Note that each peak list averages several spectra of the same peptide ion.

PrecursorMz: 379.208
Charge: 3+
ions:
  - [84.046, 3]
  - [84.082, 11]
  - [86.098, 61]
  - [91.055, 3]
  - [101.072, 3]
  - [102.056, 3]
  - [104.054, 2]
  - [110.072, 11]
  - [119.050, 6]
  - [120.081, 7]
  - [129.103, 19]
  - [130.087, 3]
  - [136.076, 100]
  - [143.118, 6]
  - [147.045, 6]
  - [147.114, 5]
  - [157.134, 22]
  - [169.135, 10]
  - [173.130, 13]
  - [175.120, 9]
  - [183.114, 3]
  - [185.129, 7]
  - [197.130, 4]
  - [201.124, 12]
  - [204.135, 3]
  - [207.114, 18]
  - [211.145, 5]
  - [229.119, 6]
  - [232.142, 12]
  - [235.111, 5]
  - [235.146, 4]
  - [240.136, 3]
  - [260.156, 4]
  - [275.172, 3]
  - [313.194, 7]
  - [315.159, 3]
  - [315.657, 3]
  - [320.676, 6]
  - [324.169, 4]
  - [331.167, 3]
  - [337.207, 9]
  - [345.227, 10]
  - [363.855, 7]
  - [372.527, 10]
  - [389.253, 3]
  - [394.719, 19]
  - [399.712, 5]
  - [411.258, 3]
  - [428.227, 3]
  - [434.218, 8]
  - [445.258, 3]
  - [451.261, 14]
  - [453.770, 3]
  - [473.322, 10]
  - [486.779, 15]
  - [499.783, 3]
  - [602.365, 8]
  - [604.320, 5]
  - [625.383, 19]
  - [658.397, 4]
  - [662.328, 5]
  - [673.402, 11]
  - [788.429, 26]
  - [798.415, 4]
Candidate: YAIDAEKIGR [confident, 99%]
PTMs: none | Formula: C50H82N14O16 | Share of listed intensity explained: 63% | Bonds covered: 9 of 9 | Source protein: dTDP-glucose 4,6-dehydratase 1 (rfbB, P37759) | Residues: 304-313
Identified fragments: E-18 immonium (84.05); K-17 immonium (84.08); L/I immonium (86.10); E immonium (102.06); Y immonium (136.08); internal-AI-28 (157.13); y1 (175.12); internal-AI (185.13); internal-ID-28 (201.12); a2 (207.11); internal-ID (229.12); y2 (232.14); b2 (235.11); y6(2+) (337.21); y3 (345.23); y7(2+) (394.72); y8(2+) (451.26); y4 (473.32); y9(2+) (486.78); y5 (602.37); y6 (673.40); y7 (788.43)

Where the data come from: Sampled organism(s): Escherichia coli. Fragmented by HCD.